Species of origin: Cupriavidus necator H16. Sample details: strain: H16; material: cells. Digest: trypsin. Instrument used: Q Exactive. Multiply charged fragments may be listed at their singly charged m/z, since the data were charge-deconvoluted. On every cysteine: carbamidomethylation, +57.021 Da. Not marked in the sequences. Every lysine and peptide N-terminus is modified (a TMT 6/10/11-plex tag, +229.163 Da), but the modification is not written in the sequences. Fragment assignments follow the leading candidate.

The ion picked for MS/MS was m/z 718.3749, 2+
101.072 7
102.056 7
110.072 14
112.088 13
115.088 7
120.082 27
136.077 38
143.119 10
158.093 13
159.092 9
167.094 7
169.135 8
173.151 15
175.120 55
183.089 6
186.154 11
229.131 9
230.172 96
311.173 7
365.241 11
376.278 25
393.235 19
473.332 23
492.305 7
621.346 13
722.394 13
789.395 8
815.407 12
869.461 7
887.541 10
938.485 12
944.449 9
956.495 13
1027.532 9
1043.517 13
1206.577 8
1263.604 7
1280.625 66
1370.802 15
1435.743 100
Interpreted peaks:
m/z 175.120: y1
m/z 815.407: y7
m/z 944.449: y8
m/z 1043.517: y9
m/z 393.235: b1
m/z 492.305: b2
m/z 621.346: b3
m/z 722.394: b4
m/z 869.461: b5
m/z 956.495: b6
m/z 1027.532: b7
m/z 158.093: y1-NH3
m/z 229.131: y2-NH3
m/z 938.485: b6-H2O
m/z 365.241: a1
m/z 1435.743: prec
m/z 102.056: imm(E)
m/z 112.088: imm(R-NH3)
m/z 120.082: imm(F)
m/z 136.077: imm(Y)
m/z 230.172: cleaved tag
Candidates, best first:
- YVETFSAYAR - 0.99
Molecular formula: C64[13C]4H99N14[15N]O19; Precursor error: +0.4 ppm; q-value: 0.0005; Protein match: UvrABC system protein A (uvrA2, Q0K0W6); Order not shown by the fragments: Y8-A9